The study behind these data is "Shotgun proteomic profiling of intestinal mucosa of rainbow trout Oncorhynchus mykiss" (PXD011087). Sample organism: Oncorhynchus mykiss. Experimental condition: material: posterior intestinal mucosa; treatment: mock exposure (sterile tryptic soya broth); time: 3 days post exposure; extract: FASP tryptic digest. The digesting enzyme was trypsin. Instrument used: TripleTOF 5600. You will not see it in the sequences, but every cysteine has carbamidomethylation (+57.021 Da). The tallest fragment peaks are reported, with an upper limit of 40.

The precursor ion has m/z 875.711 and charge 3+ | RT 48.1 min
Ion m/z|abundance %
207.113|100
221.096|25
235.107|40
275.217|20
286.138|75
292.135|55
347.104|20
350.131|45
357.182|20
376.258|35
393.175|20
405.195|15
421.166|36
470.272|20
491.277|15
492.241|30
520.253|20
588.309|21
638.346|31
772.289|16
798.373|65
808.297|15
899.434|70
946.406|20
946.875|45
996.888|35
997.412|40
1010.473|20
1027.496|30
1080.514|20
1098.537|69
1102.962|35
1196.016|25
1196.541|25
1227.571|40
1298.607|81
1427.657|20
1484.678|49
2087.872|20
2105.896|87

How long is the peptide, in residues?
It has 23 residues.

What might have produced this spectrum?
AYGEVLTSCCGEAEAQTCFDTKK (confidence 99%)

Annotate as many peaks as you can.
207.113	a2
235.107	b2
286.138	GEV internal
347.104	CGE internal
376.258	y3
393.175	a4
421.166	b4
491.277	y4
638.346	y5
798.373	y6
899.434	y7
1010.473	y8-NH3
1027.496	y8
1080.514	y9-H2O
1098.537	y9
1196.016	y21^2
1227.571	y10
1298.607	y11
1427.657	y12
1484.678	y13
2087.872	y18-H2O
2105.896	y18

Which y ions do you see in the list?
y3, y4, y5, y6, y7, y8, y9, y10, y11, y12, y13, y18 and y21.